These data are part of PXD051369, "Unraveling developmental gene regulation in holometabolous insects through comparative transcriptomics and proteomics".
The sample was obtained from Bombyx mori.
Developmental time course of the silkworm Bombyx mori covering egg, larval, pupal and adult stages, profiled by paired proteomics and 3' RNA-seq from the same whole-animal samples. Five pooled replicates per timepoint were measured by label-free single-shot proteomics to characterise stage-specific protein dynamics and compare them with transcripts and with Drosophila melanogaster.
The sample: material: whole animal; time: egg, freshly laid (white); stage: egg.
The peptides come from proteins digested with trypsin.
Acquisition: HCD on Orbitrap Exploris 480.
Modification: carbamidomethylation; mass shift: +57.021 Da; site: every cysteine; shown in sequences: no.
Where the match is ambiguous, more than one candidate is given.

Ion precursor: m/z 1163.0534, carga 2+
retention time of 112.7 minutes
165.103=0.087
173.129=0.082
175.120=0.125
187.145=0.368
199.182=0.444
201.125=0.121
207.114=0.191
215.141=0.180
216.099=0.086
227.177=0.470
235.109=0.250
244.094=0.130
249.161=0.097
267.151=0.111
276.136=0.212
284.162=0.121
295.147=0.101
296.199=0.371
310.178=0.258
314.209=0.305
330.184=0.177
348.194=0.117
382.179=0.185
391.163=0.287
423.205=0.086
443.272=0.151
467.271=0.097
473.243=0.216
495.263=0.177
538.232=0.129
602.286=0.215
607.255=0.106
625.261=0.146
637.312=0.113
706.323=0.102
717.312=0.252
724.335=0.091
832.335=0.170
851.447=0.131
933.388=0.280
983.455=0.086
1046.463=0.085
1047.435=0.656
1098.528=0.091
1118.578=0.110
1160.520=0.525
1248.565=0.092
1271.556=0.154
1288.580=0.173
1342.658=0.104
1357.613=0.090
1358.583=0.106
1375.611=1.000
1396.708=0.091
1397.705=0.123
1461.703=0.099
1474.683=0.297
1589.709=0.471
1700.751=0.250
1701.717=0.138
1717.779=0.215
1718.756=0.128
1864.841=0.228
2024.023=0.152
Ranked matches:
* ILSFFQDVSQLNTDDEYYK (confidence 99%)
PTMs: none
Elemental formula: C106H153N23O36
Calculated monoisotopic mass: 2324.0849 Da
Error: +3.2 ppm
Intensity explained: 76%
Cleavages seen: 16 of 18
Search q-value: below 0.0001
Measured neutral mass: 2324.092 Da
Order not fixed by the main ion series: Y18-K19
Peak annotations:
165.103=0.087 = unknown
173.129=0.082 = int LS-CO
175.120=0.125 = unknown
187.145=0.368 = unknown
199.182=0.444 = a_2
201.125=0.121 = int LS
207.114=0.191 = int SF-CO
215.141=0.180 = unknown
216.099=0.086 = int SQ
227.177=0.470 = b_2
235.109=0.250 = int SF
244.094=0.130 = int QD
249.161=0.097 = unknown
267.151=0.111 = int FF-CO
276.136=0.212 = int FQ
284.162=0.121 = unknown
295.147=0.101 = int FF
296.199=0.371 = b_3-H2O
310.178=0.258 = y_2
314.209=0.305 = b_3
330.184=0.177 = int LSF-H2O
348.194=0.117 = int LSF
382.179=0.185 = int SFF
391.163=0.287 = int FQD
423.205=0.086 = int FFQ
443.272=0.151 = b_4-H2O
467.271=0.097 = unknown
473.243=0.216 = y_3
495.263=0.177 = int LSFF
538.232=0.129 = int FFQD
602.286=0.215 = y_4
607.255=0.106 = unknown
625.261=0.146 = unknown
637.312=0.113 = unknown
706.323=0.102 = unknown
717.312=0.252 = y_5
724.335=0.091 = unknown
832.335=0.170 = y_6
851.447=0.131 = unknown
933.388=0.280 = y_7
983.455=0.086 = unknown
1046.463=0.085 = unknown
1047.435=0.656 = y_8
1098.528=0.091 = unknown
1118.578=0.110 = unknown
1160.520=0.525 = y_9
1248.565=0.092 = unknown
1271.556=0.154 = y_10-NH3
1288.580=0.173 = y_10
1342.658=0.104 = unknown
1357.613=0.090 = y_11-H2O
1358.583=0.106 = y_11-NH3
1375.611=1.000 = y_11
1396.708=0.091 = unknown
1397.705=0.123 = unknown
1461.703=0.099 = unknown
1474.683=0.297 = y_12
1589.709=0.471 = y_13
1700.751=0.250 = y_14-NH3
1701.717=0.138 = unknown
1717.779=0.215 = y_14
1718.756=0.128 = unknown
1864.841=0.228 = y_15
2024.023=0.152 = unknown